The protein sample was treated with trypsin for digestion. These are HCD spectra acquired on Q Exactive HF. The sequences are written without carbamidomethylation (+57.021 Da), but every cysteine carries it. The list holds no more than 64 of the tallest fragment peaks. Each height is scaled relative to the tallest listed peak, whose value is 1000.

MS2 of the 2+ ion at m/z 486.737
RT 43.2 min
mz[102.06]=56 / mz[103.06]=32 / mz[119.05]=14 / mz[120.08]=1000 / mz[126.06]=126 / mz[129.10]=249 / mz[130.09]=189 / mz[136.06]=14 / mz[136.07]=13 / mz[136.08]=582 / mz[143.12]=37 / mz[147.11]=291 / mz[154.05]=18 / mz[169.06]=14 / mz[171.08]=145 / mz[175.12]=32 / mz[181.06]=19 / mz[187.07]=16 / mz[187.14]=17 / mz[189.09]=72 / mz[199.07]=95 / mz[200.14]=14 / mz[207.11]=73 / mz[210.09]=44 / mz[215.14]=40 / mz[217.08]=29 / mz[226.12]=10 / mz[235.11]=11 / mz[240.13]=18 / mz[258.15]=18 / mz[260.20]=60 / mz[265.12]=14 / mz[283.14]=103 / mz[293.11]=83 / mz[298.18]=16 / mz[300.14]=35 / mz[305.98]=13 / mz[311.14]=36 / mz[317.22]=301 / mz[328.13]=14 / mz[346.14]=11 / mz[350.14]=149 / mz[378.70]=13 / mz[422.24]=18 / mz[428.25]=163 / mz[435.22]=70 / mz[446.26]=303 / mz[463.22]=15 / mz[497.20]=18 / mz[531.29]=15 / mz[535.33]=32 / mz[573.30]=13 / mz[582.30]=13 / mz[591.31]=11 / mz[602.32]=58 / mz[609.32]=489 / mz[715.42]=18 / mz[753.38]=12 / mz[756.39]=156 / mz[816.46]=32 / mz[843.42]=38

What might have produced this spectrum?
ESFYEGIK
Confidence: near certain, 99%

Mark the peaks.
147.11 [y1+] | 260.20 [y2+] | 317.22 [y3+] | 446.26 [y4+] | 609.32 [y5+] | 756.39 [y6+] | 378.70 [y6++] | 843.42 [y7+] | 217.08 [b2+] | 129.10 [y1-H2O+] | 130.09 [y1-NH3+] | 428.25 [y4-H2O+] | 591.31 [y5-H2O+] | 199.07 [b2-H2O+] | 346.14 [b3-H2O+] | 102.06 [a1+] | 189.09 [a2+] | 169.06 [int(EG-H2O)] | 187.07 [int(EG)] | 207.11 [int(SF-CO)] | 235.11 [int(SF)] | 265.12 [int(YE-CO)] | 283.14 [int(FY-CO)] | 293.11 [int(YE)] | 311.14 [int(FY)] | 350.14 [int(YEG)] | 463.22 [int(YEGI)] | 497.20 [int(FYEG)] | 120.08 [Imm-F] | 136.08 [Imm-Y]

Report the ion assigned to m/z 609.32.
Peak at m/z 609.32, assigned y5+: the last 5 residues (YEGIK), charge 1+.